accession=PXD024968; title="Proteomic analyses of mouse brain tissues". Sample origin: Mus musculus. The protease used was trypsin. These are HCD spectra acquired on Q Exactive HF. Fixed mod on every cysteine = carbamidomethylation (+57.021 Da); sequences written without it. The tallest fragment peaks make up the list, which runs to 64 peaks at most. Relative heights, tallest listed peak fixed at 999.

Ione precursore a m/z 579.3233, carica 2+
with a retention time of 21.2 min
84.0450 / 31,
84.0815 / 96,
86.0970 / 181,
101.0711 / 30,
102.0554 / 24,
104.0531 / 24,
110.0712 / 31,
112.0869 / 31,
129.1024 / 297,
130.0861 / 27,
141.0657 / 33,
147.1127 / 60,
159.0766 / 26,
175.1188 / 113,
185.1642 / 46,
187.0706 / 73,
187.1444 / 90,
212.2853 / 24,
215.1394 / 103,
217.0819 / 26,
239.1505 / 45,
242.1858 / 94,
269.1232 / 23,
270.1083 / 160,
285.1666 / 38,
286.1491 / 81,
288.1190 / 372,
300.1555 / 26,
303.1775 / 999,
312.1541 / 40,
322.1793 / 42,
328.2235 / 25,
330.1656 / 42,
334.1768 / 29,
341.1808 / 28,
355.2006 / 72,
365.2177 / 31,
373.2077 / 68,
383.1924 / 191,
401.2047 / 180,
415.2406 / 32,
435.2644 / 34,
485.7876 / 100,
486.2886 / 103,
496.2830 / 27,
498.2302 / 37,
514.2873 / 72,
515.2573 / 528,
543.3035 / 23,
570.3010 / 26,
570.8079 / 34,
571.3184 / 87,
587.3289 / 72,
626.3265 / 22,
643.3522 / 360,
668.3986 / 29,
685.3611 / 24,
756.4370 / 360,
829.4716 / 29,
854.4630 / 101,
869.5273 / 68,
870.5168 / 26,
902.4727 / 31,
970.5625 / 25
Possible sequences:
- ADTLLKPDQR selected as M+1	0.90
Elemental formula: C49H85N15O17 | Theoretical neutral mass: 1155.6248 Da | Bonds covered: 8 of 9
Peaks accounted for:
mz,ion
84.0450,imm(Q-NH3)
84.0815,imm(K-NH3)
86.0970,imm(L/I)
101.0711,imm(Q)
112.0869,imm(R-NH3)
159.0766,a2
175.1188,y1
187.0706,b2
187.1444,internal TL-CO
215.1394,internal TL
217.0819,internal DT
242.1858,internal LK
270.1083,b3-H2O
285.1666,y2-H2O
286.1491,y2-NH3
288.1190,b3
303.1775,y2
312.1541,internal DTL-H2O
322.1793,y5^2
328.2235,internal TLL
330.1656,internal DTL
341.1808,internal KPD
373.2077,a4
383.1924,b4-H2O
401.2047,b4
435.2644,y7^2
485.7876,y8^2
486.2886,a5
498.2302,y4-NH3
514.2873,b5
515.2573,y4
543.3035,y9^2
570.3010,precursor-NH3^2
570.8079,precursor-NH3^2 iso1
626.3265,y5-NH3
643.3522,y5
756.4370,y6
854.4630,b8
869.5273,y7
970.5625,y8
Further peaks fit a co-eluting peptide: VRVTDNGLQR (2+), giving b5 571.3184, y5 587.3289, b6 685.3611, y8 902.4727